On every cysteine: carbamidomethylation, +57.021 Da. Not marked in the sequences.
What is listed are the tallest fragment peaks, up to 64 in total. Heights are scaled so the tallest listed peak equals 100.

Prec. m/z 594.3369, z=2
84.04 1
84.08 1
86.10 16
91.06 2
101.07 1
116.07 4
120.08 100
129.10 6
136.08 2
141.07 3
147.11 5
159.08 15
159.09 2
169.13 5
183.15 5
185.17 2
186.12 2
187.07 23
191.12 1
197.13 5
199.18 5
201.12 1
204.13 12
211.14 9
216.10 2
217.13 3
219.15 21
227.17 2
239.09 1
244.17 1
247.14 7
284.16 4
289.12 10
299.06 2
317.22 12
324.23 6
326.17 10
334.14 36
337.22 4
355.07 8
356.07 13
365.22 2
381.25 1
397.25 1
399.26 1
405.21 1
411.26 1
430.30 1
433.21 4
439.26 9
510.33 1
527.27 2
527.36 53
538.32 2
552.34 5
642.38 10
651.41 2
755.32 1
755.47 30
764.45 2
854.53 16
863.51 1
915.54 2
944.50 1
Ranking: {"DAFVIDPLIGK": 0.99}
Molecular formula: C56H90N12O16 | Precursor error: -0.4 ppm | Intensity explained: 81% | Neutral mass: 1186.659 Da
Annotation:
84.08 imm. K-NH3
86.10 imm. L/I
120.08 imm. F
129.10 y1-H2O
147.11 y1
159.08 a2
183.15 internal PL-CO
186.12 y2-H2O
187.07 b2
199.18 internal LI-CO
204.13 y2
211.14 internal PL
219.15 internal FV-CO
227.17 internal LI
247.14 internal FV
317.22 y3
324.23 internal PLI
326.17 internal IDP
334.14 b3
381.25 internal PLIG
405.21 a4
430.30 y4
433.21 b4
439.26 internal IDPL
510.33 y5-NH3
527.36 y5
642.38 y6
755.47 y7
854.53 y8

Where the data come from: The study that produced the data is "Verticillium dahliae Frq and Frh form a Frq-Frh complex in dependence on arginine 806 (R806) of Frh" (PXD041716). Species sampled: Verticillium dahliae JR2. Recorded for this sample: strain: JR2; material: mycelium; medium: simulated xylem medium; time: 2 days; extract: GFP pull-down eluate. Digestion enzyme: trypsin. Instrument for these spectra: Q Exactive HF. Charge deconvolution was applied to those fragments whose charge was readable.